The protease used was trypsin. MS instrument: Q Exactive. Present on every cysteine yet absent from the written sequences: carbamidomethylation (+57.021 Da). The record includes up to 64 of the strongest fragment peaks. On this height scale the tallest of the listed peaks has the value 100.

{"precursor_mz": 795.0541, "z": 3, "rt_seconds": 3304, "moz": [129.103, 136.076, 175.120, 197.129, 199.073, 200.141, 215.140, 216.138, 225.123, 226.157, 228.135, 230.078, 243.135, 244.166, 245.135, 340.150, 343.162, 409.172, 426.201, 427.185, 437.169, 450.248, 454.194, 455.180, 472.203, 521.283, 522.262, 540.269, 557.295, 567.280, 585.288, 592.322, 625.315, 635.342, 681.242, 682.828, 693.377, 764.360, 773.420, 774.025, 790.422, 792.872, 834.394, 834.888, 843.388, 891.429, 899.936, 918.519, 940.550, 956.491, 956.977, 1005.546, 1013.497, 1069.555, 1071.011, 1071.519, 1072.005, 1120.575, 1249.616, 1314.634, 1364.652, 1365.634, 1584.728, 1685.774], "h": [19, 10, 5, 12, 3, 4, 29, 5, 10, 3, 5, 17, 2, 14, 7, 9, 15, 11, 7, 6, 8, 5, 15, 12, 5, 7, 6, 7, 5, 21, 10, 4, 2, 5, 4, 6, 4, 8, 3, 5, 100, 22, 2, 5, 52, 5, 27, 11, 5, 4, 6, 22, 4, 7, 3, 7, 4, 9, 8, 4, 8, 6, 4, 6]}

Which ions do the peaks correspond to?
175.120 [y1 +R] | 450.248 [y3 +FQ] | 521.283 [y4 +A] | 592.322 [y5 +A] | 693.377 [y6 +T] | 790.422 [y7 +P] | 918.519 [y8 +K] | 1005.546 [y9 +S] | 1120.575 [y10 +D] | 1249.616 [y11 +E] | 625.315 [y11++] | 1364.652 [y12 +D] | 682.828 [y12++] | 764.360 [y13++ +Y] | 1584.728 [y14 +G] | 792.872 [y14++] | 1685.774 [y15 +T] | 843.388 [y15++] | 899.936 [y16++ +I] | 956.491 [y17++ +L] | 1013.497 [y18++ +N] | 1071.011 [y19++ +D] | 243.135 [b2 +EL] | 472.203 [b4 +DN] | 585.288 [b5 +L] | 834.394 [y15-H2O++] | 834.888 [y15-NH3++] | 891.429 [y16-NH3++] | 225.123 [b2-H2O] | 340.150 [b3-H2O] | 454.194 [b4-H2O] | 455.180 [b4-NH3] | 567.280 [b5-H2O] | 215.140 [a2] | 557.295 [a5] | 200.141 [int. NL-CO] | 226.157 [int. KP] | 228.135 [int. NL] | 230.078 [int. DN] | 343.162 [int. LDN] | 437.169 [int. TGYD] | 136.076 [immonium Y]

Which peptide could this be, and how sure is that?
ELDNLITGYDEDSKPTAAFQR - 99%

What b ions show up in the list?
b2, b4 and b5.